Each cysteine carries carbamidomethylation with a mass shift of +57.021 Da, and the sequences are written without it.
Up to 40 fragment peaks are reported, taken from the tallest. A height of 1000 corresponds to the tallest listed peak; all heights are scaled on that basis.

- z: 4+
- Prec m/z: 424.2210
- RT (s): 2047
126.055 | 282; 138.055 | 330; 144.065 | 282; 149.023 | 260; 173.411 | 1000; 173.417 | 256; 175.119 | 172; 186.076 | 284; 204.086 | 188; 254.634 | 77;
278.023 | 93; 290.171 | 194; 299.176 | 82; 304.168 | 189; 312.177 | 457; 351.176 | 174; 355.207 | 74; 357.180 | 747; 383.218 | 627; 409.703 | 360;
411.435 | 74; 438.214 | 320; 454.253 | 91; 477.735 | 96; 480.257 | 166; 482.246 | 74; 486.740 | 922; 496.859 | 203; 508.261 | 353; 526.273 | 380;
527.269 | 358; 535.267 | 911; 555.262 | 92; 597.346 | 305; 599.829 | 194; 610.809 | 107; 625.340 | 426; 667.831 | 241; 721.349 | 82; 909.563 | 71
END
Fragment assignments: y1 at 175.119 | b6-H2O^2 at 254.634 | b7-H2O^2 at 304.168 | b4-NH3 at 351.176 | y10^3 at 357.180 | y7^2 at 409.703 | y8^2 at 438.214 | y9-H2O^2 at 477.735 | y9^2 at 486.740 | b6-H2O at 508.261 | b6 at 526.273 | y4 at 527.269 | y10^2 at 535.267 | a7 at 597.346 | b7 at 625.340 | y6 at 721.349
Ranked matches:
* GRGPGTVPPGPGHSHQR | confident
Mods: none
Theoretical neutral mass: 1692.8557 Da
Intensity explained: 51%
Bonds covered: 8 of 16
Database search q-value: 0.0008
Source protein: Adhesion G protein-coupled receptor B2 (ADGRB2, O60241)
Location: 786-802
Observed mass: 1692.855 Da

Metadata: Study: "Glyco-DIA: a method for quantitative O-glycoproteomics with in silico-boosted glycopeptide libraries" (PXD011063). The sample was prepared from Homo sapiens. Experimental condition: material: cells; extract: tryptic digest, VVA lectin enrichment (Tn glycopeptides). For digestion, trypsin was used. Instrument: Orbitrap Fusion, HCD.